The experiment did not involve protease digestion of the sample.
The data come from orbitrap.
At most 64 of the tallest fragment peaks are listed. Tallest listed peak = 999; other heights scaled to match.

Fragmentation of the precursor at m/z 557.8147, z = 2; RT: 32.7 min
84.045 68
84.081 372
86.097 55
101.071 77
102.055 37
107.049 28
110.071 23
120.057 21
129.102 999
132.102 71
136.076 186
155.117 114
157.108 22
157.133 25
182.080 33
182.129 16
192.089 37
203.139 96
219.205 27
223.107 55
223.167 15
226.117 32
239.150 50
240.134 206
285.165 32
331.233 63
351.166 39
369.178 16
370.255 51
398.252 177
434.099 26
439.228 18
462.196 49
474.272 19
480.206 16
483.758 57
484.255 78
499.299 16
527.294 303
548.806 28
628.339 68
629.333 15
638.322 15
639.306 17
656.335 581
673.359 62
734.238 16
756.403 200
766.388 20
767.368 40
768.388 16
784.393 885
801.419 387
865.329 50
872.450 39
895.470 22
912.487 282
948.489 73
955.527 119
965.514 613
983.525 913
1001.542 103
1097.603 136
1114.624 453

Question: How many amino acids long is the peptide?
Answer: 9 amino acid residues.

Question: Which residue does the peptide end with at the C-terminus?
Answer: L/I = leucine or isoleucine.

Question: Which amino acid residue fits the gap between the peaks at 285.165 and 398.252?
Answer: Observed 113.087, residue mass 113.084, matched to leucine or isoleucine (L/I).

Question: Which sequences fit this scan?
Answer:
1. RQIEEQKAL (confidence 99%)

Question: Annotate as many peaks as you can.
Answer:
84.045,imm. E-H2O
84.081,imm. K-NH3
86.097,imm. L/I
101.071,imm. Q
102.055,imm. E
132.102,y1+
203.139,y2+
285.165,b2+
331.233,y3+
370.255,a3+
398.252,b3+
483.758,b8-NH3++
499.299,a4+
527.294,b4+
548.806,p-H2O++
628.339,a5+
638.322,b5-H2O+
639.306,b5-NH3+
656.335,b5+
756.403,a6+
766.388,b6-H2O+
767.368,b6-NH3+
784.393,b6+
895.470,b7-NH3+
912.487,b7+
955.527,a8+
965.514,b8-H2O+
983.525,b8+
1114.624,p+